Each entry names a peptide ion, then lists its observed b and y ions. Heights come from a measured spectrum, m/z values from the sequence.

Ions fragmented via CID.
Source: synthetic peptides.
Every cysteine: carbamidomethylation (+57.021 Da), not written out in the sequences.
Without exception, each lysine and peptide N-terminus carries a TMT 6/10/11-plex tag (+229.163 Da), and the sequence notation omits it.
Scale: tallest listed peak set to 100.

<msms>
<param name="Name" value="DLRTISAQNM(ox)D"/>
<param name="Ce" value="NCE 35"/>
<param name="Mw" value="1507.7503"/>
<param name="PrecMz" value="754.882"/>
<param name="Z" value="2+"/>
<masses>345.197 557.825 614.846 688.364 828.514 986.583 1114.642 1164.568</masses>
<heights>50.0 25.0 100.0 25.0 16.7 16.7 16.7 41.7</heights>
<assignment>"b1" "b8 2+" "b9 2+" "b10 2+" "b5" "b7" "b8" "y10"</assignment>
</msms>

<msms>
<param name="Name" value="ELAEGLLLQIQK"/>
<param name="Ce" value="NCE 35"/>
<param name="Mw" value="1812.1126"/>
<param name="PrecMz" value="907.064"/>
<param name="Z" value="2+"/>
<masses>359.213 376.276 472.297 486.326 504.334 542.868 543.334 617.418 671.419 672.377 727.961 729.398 745.477 842.482 858.561 955.566 971.645 1068.650 1084.729 1141.751 1196.709 1270.793 1309.793 1341.830 1437.851 1454.914</masses>
<heights>36.0 37.0 40.0 5.0 55.0 4.0 46.0 56.0 5.0 76.0 9.0 49.0 72.0 97.0 89.0 100.0 64.0 67.0 19.0 86.0 54.0 40.0 34.0 40.0 24.0 28.0</heights>
<assignment>"b1" "y1" "b2" "y6 2+" "y2" "y7 2+" "b3" "y3" "y10 2+" "b4" "y11 2+" "b5" "y4" "b6" "y5" "b7" "y6" "b8" "y7" "y8" "b9" "y9" "b10" "y10" "b11" "y11"</assignment>
</msms>

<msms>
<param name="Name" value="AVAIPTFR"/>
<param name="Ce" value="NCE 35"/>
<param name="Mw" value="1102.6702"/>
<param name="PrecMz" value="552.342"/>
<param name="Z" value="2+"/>
<masses>175.119 301.207 322.187 400.276 402.242 423.235 471.313 520.288 584.397 633.372 681.450 704.409 782.497 803.477 929.566</masses>
<heights>19.0 31.0 5.0 30.0 1.0 3.0 52.0 30.0 100.0 10.0 3.0 29.0 20.0 38.0 14.0</heights>
<assignment>"y1" "b1" "y2" "b2" "y7 2+" "y3" "b3" "y4" "b4" "y5" "b5" "y6" "b6" "y7" "b7"</assignment>
</msms>

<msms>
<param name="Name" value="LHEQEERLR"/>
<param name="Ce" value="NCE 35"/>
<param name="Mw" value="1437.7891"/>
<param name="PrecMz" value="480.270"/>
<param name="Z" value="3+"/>
<masses>175.119 222.656 240.660 287.177 288.203 305.182 343.254 351.698 369.211 415.728 433.732 444.304 480.249 498.253 548.778 573.347 576.304 609.356 632.846 702.389 737.414 830.448 866.457 995.500</masses>
<heights>29.3 24.0 12.0 62.6 16.0 12.0 37.3 8.0 26.7 100.0 26.7 41.3 4.0 16.0 16.0 13.3 54.7 46.7 28.0 8.0 5.3 2.7 16.0 6.7</heights>
<assignment>"y1" "y3 2+" "b2 2+" "y4 2+" "y2" "b3 2+" "b1" "y5 2+" "b4 2+" "y6 2+" "b5 2+" "y3" "y7 2+" "b6 2+" "y8 2+" "y4" "b7 2+" "b3" "b8 2+" "y5" "b4" "y6" "b5" "b6"</assignment>
</msms>

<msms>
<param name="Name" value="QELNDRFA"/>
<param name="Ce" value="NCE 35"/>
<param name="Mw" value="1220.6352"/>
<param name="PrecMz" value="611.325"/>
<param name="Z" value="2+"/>
<masses>237.123 358.229 393.224 432.714 487.271 493.267 508.251 566.801 600.355 622.294 714.398 735.378 829.425 864.421 1132.595</masses>
<heights>4.0 15.0 59.0 3.0 30.0 61.0 4.0 43.0 16.0 3.0 16.0 21.0 100.0 15.0 1.0</heights>
<assignment>"y2" "b1" "y3" "y7 2+" "b2" "b6 2+" "y4" "b7 2+" "b3" "y5" "b4" "y6" "b5" "y7" "b7"</assignment>
</msms>

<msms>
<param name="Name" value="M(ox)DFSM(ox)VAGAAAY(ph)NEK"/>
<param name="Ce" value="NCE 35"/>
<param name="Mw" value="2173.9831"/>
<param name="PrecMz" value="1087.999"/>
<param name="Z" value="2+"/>
<masses>376.276 377.206 492.233 505.318 566.766 602.284 619.361 639.301 725.336 726.333 842.386 862.391 873.368 899.900 933.428 972.437 1004.465 1043.474 1075.502 1100.495 1132.524 1171.532 1203.561 1242.570 1302.629 1313.607 1449.665 1536.697 1556.636 1670.679 1683.765 1798.792 1799.722</masses>
<heights>42.0 12.0 39.0 22.0 2.0 3.0 21.0 22.0 2.0 13.0 6.0 36.0 18.0 5.0 48.0 54.0 85.0 87.0 16.0 12.0 100.0 34.0 99.0 24.0 25.0 15.0 14.0 22.0 12.0 5.0 49.0 4.0 28.0</heights>
<assignment>"y1" "b1" "b2" "y2" "y8 2+" "y9 2+" "y3" "b3" "y11 2+" "b4" "y13 2+" "y4" "b5" "y14 2+" "y5" "b6" "y6" "b7" "y7" "b8" "y8" "b9" "y9" "b10" "y10" "b11" "y11" "y12" "b12" "b13" "y13" "y14" "b14"</assignment>
</msms>

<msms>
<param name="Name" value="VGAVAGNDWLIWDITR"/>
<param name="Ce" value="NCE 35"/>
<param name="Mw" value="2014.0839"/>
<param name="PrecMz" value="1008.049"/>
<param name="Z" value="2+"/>
<masses>329.239 386.260 389.251 457.297 504.278 556.366 627.403 684.424 690.357 694.852 730.370 779.904 798.467 803.441 815.423 843.934 913.494 916.525 1099.573 1102.604 1212.657 1217.631 1325.741 1331.674 1388.696 1459.733 1511.821 1558.801 1626.848 1629.838 1686.860 1739.932 1840.979</masses>
<heights>10.0 16.0 24.0 34.0 7.0 38.0 21.0 8.0 20.0 1.0 2.0 4.0 9.0 15.0 3.0 1.0 95.0 12.0 14.0 100.0 26.0 9.0 29.0 7.0 31.0 37.0 5.0 11.0 25.0 5.0 28.0 3.0 4.0</heights>
<assignment>"b1" "b2" "y3" "b3" "y4" "b4" "b5" "b6" "y5" "y11 2+" "y12 2+" "y13 2+" "b7" "y6" "y14 2+" "y15 2+" "b8" "y7" "b9" "y8" "b10" "y9" "b11" "y10" "y11" "y12" "b12" "y13" "b13" "y14" "y15" "b14" "b15"</assignment>
</msms>

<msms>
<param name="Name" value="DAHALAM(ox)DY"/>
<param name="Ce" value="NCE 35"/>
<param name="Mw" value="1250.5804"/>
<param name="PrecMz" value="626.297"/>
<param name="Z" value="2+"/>
<masses>297.108 312.669 345.197 369.211 404.729 416.234 444.144 454.203 478.247 515.181 535.761 553.293 699.302 737.414 808.451 836.361 907.398 955.487</masses>
<heights>2.0 16.0 6.0 17.0 42.0 6.0 15.0 2.0 51.0 13.0 100.0 28.0 6.0 44.0 28.0 1.0 3.0 1.0</heights>
<assignment>"y2" "b4 2+" "b1" "b5 2+" "b6 2+" "b2" "y3" "y8 2+" "b7 2+" "y4" "b8 2+" "b3" "y6" "b5" "b6" "y7" "y8" "b7"</assignment>
</msms>

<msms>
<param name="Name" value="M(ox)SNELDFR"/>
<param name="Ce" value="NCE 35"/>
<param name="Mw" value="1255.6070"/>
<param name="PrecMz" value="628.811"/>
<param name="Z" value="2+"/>
<masses>322.187 550.298 707.323 820.407 880.416 935.434 1082.503</masses>
<heights>100.0 5.0 4.0 2.0 1.0 79.0 1.0</heights>
<assignment>"y2" "y4" "b4" "b5" "y7" "b6" "b7"</assignment>
</msms>

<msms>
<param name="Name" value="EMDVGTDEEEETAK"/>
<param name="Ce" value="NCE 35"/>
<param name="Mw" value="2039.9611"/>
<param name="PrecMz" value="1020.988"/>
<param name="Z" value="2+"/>
<masses>359.213 376.276 447.313 490.253 532.769 548.361 590.283 605.280 669.317 677.403 704.349 718.851 761.370 776.365 806.446 841.885 862.418 935.488 977.445 1064.531 1106.487 1179.558 1235.530 1280.605 1337.627 1364.573 1436.695 1493.615 1551.722 1594.663 1665.700 1682.763</masses>
<heights>9.0 19.0 12.0 16.0 4.0 22.0 2.0 100.0 1.0 18.0 25.0 3.0 13.0 1.0 16.0 7.0 9.0 25.0 81.0 47.0 13.0 13.0 13.0 13.0 38.0 12.0 63.0 11.0 11.0 5.0 8.0 11.0</heights>
<assignment>"b1" "y1" "y2" "b2" "y7 2+" "y3" "y8 2+" "b3" "y10 2+" "y4" "b4" "y11 2+" "b5" "y12 2+" "y5" "y13 2+" "b6" "y6" "b7" "y7" "b8" "y8" "b9" "y9" "y10" "b10" "y11" "b11" "y12" "b12" "b13" "y13"</assignment>
</msms>

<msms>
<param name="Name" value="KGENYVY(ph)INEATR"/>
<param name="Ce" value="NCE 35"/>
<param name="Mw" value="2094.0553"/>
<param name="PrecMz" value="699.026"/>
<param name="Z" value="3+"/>
<masses>276.167 294.218 322.728 347.204 387.250 444.271 476.246 523.239 525.803 575.337 587.428 590.289 604.771 644.450 661.792 703.373 753.394 754.825 773.492 810.415 874.937 887.535 910.455 946.403 960.979 1045.471 1050.598 1149.667 1208.535 1322.578 1392.697 1508.642</masses>
<heights>6.0 5.0 10.0 34.0 56.0 92.0 14.0 3.0 100.0 94.0 9.0 18.0 2.0 3.0 5.0 10.0 36.0 5.0 7.0 40.0 95.0 12.0 38.0 46.0 40.0 36.0 7.0 6.0 20.0 11.0 2.0 3.0</heights>
<assignment>"y2" "b1 2+" "b2 2+" "y3" "b3 2+" "b4 2+" "y4" "y8 2+" "b5 2+" "b6 2+" "b1" "y5" "y9 2+" "b2" "y10 2+" "y6" "b8 2+" "y12 2+" "b3" "b9 2+" "b10 2+" "b4" "b11 2+" "y7" "b12 2+" "y8" "b5" "b6" "y9" "y10" "b7" "y12"</assignment>
</msms>

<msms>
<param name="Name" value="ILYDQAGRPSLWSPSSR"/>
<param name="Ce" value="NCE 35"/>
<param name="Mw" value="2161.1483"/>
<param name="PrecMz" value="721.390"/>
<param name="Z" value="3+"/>
<masses>343.254 446.236 456.338 508.762 533.268 573.827 619.402 665.869 714.871 734.429 772.384 815.451 832.431 853.916 858.967 862.487 910.458 919.463 933.524 951.010 990.546 994.526 1016.516</masses>
<heights>17.3 9.3 17.3 1.3 10.7 37.3 13.3 4.0 17.3 100.0 4.0 12.0 5.3 8.0 20.0 9.3 29.3 4.0 6.7 9.3 5.3 13.3 50.7</heights>
<assignment>"b1" "y4" "b2" "y9 2+" "y5" "b8 2+" "b3" "b10 2+" "y13 2+" "b4" "y14 2+" "b12 2+" "y7" "y15 2+" "b13 2+" "b5" "y16 2+" "y8" "b6" "b15 2+" "b7" "b16 2+" "y9"</assignment>
</msms>